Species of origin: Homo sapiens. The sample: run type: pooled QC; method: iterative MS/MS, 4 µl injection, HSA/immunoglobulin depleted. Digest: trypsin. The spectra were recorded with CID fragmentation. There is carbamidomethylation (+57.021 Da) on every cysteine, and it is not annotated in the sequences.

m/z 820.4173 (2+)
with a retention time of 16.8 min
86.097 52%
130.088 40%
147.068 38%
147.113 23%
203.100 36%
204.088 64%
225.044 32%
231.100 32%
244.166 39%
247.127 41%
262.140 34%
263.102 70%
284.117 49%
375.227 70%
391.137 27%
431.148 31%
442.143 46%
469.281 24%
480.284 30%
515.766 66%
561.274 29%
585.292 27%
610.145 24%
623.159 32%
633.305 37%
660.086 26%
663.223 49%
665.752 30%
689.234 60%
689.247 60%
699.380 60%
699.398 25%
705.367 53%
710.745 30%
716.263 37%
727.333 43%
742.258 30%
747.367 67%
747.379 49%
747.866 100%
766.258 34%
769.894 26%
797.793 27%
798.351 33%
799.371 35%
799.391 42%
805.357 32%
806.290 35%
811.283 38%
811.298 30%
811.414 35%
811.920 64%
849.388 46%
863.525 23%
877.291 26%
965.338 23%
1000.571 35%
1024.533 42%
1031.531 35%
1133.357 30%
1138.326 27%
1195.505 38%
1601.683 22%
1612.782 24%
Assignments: nothing assigned
Best match: no confident match
Measured neutral mass: 1638.820 Da